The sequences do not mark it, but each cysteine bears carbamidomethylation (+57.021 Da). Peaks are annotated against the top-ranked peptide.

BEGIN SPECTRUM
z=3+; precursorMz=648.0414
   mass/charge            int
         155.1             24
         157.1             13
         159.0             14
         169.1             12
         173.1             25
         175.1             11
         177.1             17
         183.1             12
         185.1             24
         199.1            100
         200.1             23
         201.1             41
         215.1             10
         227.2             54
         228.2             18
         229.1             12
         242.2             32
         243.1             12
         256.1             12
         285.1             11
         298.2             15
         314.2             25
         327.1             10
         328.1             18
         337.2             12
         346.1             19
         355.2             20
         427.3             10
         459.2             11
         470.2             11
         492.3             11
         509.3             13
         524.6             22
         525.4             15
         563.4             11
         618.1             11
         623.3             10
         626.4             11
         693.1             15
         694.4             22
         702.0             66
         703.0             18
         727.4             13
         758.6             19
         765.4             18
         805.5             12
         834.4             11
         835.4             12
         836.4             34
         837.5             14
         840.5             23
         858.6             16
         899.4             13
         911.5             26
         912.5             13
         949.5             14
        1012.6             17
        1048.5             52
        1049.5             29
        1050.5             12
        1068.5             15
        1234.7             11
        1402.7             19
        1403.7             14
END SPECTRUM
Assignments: 155.1 is y1+ +K[Label:13C(6)15N(2)], 242.2 is y2+ +S, 355.2 is y3+ +L, 470.2 is y4+ +D, 285.1 is y5++ +V, 626.4 is y6+ +G, 727.4 is y7+ +T, 840.5 is y8+ +L, 911.5 is y9+ +A, 1048.5 is y10+ +H, 524.6 is y10++, 1234.7 is y12+ +SV, 618.1 is y12++, 1402.7 is y14+ +PA, 702.0 is y14++, 758.6 is y15++ +L, 858.6 is y17++ +AE, 227.2 is b2+ +LL, 298.2 is b3+ +A, 427.3 is b4+ +E, 337.2 is y3-H2O+, 693.1 is y14-H2O++, 199.1 is a2+, 912.5 is y9+ iso1, 1049.5 is y10+ iso1, 1403.7 is y14+ iso1
Top hit: LLAELPASVHALTGVDLSK[Label:13C(6)15N(2)]
Posterior probability: 99%
Modified residues: a heavy SILAC label on K19
Chemical formula: C81[13C]6H148N20[15N]2O27
Precursor mass error: -0.1 ppm
Matched intensity: 52%
Cleavages seen: 15 of 18
Neutral mass: 1941.102 Da

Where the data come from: The sample comes from Homo sapiens. The mass spectrometer was Orbitrap Fusion. Fragments were measured at unit resolution, so match them within 0.5 m/z.